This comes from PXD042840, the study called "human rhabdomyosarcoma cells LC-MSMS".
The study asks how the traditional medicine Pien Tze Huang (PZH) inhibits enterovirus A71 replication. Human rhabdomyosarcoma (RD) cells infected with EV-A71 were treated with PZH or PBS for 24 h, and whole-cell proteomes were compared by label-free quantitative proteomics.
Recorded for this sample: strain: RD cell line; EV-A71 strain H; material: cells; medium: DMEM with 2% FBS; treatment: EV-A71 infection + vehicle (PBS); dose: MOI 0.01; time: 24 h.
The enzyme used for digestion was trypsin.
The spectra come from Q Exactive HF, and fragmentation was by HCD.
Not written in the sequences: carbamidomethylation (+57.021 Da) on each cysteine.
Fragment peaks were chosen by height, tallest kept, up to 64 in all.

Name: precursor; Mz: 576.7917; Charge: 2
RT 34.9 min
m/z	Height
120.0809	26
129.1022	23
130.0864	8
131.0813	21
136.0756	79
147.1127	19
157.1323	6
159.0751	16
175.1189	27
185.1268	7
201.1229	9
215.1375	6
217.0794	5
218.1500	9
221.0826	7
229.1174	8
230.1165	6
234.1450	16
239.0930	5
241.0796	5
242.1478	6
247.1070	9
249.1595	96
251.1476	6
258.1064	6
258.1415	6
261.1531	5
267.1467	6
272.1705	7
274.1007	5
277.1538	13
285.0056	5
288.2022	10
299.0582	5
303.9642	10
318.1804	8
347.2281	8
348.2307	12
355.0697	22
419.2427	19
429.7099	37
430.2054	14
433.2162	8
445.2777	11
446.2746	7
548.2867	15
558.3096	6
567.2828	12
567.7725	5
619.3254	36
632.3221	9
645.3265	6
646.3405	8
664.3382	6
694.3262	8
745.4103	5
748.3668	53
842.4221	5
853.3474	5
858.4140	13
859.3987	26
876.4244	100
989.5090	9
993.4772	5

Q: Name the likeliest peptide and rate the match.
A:
1. YIQEAEMLR: 0.99

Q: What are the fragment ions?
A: 175.1189 [y1] | 288.2022 [y2] | 419.2427 [y3] | 548.2867 [y4] | 619.3254 [y5] | 748.3668 [y6] | 876.4244 [y7] | 989.5090 [y8] | 277.1538 [b2] | 858.4140 [y7-H2O] | 859.3987 [y7-NH3] | 429.7099 [y7-H2O++] | 430.2054 [y7-NH3++] | 249.1595 [a2] | 242.1478 [IQ internal] | 258.1064 [QE internal] | 136.0756 [Y immonium]

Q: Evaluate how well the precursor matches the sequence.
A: Against the calculated m/z of 576.7895, the error is +3.8 ppm.

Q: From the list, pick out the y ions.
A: y1, y2, y3, y4, y5, y6, y7 and y8.

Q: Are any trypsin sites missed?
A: No site was missed.

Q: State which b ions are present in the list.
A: b2.